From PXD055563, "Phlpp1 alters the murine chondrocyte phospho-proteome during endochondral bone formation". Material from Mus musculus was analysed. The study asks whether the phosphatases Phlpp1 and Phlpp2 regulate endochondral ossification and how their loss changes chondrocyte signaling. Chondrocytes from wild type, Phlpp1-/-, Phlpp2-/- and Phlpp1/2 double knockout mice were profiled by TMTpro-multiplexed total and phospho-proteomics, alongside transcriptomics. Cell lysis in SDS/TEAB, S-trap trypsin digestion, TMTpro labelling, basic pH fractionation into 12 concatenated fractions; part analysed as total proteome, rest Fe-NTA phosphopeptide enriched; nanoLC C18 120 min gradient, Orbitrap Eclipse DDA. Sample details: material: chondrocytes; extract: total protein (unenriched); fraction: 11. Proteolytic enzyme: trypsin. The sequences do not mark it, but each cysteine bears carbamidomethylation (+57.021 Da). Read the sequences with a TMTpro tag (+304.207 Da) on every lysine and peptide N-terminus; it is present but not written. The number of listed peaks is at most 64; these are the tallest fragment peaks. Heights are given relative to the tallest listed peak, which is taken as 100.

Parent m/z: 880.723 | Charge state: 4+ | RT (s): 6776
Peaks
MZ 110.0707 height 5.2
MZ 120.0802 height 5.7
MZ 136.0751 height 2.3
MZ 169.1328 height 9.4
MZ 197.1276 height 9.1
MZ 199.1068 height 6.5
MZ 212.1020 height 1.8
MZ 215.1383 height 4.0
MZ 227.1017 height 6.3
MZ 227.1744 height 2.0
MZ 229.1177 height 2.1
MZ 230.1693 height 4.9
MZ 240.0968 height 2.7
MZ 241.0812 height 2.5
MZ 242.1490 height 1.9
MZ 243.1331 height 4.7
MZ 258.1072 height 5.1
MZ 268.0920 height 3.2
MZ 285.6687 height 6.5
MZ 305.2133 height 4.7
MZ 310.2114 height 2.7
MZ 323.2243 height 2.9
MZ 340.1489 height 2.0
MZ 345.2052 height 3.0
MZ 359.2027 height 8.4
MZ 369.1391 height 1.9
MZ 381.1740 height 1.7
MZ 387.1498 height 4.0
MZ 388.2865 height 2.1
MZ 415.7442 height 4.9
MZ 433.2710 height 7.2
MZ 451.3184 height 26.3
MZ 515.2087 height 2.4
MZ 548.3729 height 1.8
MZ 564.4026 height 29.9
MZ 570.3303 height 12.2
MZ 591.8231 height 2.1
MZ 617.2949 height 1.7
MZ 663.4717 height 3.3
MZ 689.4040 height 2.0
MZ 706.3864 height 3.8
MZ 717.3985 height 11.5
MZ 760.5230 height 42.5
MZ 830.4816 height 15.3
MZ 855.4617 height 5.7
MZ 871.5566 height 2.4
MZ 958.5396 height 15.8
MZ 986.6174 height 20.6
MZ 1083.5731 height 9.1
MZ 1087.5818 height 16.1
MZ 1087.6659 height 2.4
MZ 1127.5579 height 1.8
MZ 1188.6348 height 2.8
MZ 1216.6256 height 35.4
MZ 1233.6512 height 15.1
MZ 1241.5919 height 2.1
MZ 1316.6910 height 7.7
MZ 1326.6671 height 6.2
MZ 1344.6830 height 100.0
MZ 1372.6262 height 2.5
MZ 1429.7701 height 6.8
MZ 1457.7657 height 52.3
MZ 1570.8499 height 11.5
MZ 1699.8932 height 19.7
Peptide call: QHFIQEEQILEIDCTMLTPEPVLK, firm, 99%
Chemical formula: C145[13C]14H257N33[15N]4O47S2 | Share of listed intensity explained: 88% | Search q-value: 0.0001 | Source protein: Glycine--tRNA ligase (Gars1, Q9CZD3) | Position in protein: 157-180 | Protein's organism: Mus musculus | Stretches of unproven order: I12-L17, P19-E20
Labelled peaks: b8 = 1344.6830 | b9 = 1457.7657 | y4 = 760.5230 | b7 = 1216.6256 | y2 = 564.4026 | y1 = 451.3184 | y6 = 986.6174 | b11 = 1699.8932 | b6 = 1087.5818 | b5 = 958.5396 | b4 = 830.4816 | b2 = 570.3303 | b10 = 1570.8499 | b3 = 717.3985 | PV-CO internal = 169.1328 | PV internal = 197.1276 | b3²⁺ = 359.2027 | a8 = 1316.6910 | b1 = 433.2710 | a9 = 1429.7701 | b2²⁺ = 285.6687 | TP internal = 199.1068 | PE internal = 227.1017 | b8-H2O = 1326.6671 | Imm-F = 120.0802 | Imm-H = 110.0707 | QE internal = 258.1072 | b4²⁺ = 415.7442 | LE internal = 243.1331 | tag ion = 305.2133 | QEE internal = 387.1498 | LT internal = 215.1383 | y3 = 663.4717 | a7 = 1188.6348 | QE-H2O internal = 240.0968 | PVL internal = 310.2114 | QEEQ internal = 515.2087 | y5-H2O = 871.5566 | y7 = 1087.6659 | ID internal = 229.1177 | a3 = 689.4040 | IL internal = 227.1744 | QEE-H2O internal = 369.1391 | IQ internal = 242.1490